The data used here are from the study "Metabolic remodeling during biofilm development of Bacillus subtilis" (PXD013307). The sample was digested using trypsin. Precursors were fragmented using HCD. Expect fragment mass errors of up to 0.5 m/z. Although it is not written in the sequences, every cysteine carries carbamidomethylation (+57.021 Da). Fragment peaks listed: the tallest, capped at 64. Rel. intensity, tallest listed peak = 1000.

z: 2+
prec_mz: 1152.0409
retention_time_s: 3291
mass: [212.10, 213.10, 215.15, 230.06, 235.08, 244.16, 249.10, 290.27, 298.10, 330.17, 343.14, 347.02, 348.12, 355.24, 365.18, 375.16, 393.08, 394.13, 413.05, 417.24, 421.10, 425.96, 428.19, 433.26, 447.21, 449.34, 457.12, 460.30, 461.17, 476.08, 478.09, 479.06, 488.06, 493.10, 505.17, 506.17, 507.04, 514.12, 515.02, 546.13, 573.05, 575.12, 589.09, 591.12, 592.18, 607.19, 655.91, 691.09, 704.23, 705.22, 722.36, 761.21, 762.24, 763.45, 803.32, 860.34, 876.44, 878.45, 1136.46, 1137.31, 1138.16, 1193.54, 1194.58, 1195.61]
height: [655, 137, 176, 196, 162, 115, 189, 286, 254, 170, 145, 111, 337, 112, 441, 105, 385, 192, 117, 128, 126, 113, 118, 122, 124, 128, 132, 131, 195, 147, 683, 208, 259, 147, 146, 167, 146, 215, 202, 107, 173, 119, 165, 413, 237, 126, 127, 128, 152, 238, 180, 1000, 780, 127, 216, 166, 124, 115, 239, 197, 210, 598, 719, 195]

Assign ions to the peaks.
421.10 y(3) +MDR; 478.09 y(4) +G; 591.12 y(5) +L; 761.21 y(7) +GI; 876.44 y(8) +D; 1136.46 y(10) +PY; 1193.54 y(11) +G; 230.06 b(3) +GTA; 393.08 b(4) +Y; 506.17 b(5) +I; 607.19 b(6) +T; 722.36 b(7) +D; 878.45 b(9) +VG; 212.10 b(3)-H2O; 375.16 b(4)-H2O; 803.32 b(8)-H2O; 860.34 b(9)-H2O; 365.18 a(4); 704.23 b(7)-H2O or y(6); 479.06 y(4) isotope; 1137.31 y(10) isotope

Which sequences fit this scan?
{"GTAYITDVGMTGPYDGILGMDR": 0.99}

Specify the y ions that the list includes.
y3, y4, y5, y7, y8, y10 and y11.